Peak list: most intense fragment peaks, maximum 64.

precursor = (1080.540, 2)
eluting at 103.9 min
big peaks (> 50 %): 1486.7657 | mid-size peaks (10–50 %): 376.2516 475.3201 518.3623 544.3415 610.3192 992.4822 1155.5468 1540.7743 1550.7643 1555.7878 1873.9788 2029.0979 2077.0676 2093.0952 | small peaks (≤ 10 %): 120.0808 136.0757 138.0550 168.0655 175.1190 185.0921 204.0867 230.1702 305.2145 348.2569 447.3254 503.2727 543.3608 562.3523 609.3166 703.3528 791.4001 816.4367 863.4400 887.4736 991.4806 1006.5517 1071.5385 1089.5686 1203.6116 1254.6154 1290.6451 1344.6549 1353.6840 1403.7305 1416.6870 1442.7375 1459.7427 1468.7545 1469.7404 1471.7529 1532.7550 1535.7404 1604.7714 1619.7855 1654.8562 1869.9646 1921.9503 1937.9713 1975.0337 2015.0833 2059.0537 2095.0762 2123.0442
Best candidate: (+304.21)-AVC(+47.98)MLSNTTAIAEAWAR (prob. 80%)
Marked peaks: 175.12 [y(1)], 305.21 [tag ion], 348.26 [a(1)], 376.25 [b(1)], 447.33 [a(2)], 475.32 [b(2)], 503.27 [y(4)], 703.35 [y(6)], 816.44 [y(7)], 887.47 [y(8)], 1071.54 [p-H2O++], 1089.57 [y(10)], 1203.61 [y(11)], 1290.65 [y(12)], 1344.65 [b(10)], 1403.73 [y(13)]

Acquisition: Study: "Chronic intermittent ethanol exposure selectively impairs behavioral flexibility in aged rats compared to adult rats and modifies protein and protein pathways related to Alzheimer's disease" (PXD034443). The sample originates from Rattus norvegicus. Conditions of this sample: material: hippocampus; time: young adult (8 weeks old at start); tmt mix: ethanol gavage and water gavage rats; fraction: 1. Digestion was done with trypsin. Source instrument: Q Exactive HF.